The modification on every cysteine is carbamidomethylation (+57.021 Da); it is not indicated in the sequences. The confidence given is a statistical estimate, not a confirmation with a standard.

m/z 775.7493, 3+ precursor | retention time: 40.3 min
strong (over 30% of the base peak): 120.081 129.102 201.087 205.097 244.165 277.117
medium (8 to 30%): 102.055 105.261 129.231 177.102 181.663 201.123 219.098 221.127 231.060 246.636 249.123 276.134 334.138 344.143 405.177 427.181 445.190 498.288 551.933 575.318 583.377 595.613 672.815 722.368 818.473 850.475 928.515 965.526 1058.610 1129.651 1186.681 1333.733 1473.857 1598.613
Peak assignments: 120.081 = Imm-F | 129.102 = y1-H2O | 231.060 = b2 | 244.165 = y2 | 344.143 = b3 | 427.181 = b4-H2O | 445.190 = b4 | 850.475 = y8-H2O | 965.526 = y9
Best match: DDLTFVSNLNLKPADLPIDPK - highly likely, 90%
PTMs: none
Precursor error: -0.1 ppm
Explained intensity: 38%
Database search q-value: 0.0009
Protein match: GTP-binding nuclear protein (H312_02708, A0A059EYU8)
Residues whose order the peaks leave open: F5-K12, P13-D19, P20-K21

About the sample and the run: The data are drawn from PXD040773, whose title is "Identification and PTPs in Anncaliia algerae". Taxonomy: Anncaliia algerae. The study sought new polar tube proteins of the microsporidian Anncaliia algerae. Polar tubes were purified from germinated spores, and their proteins were extracted in three ways (total extract, SDS extract, and sequential SDS then DTT extract) and identified by LC-MS/MS. Spores germinated 2 h at 20 °C; polar tubes sonicated and purified by centrifugation; proteins extracted (total SDS/DTT, SDS, or sequential SDS then DTT), trypsin digested; nano-LC C18, Q Exactive HF-X, data-dependent acquisition, Mascot search. Recorded for this sample: material: purified polar tubes from germinated spores; extract: sequential extract: 2.5% SDS, then 2.5% SDS with 100 mM DTT. Cleaved with trypsin. Fragmentation by HCD.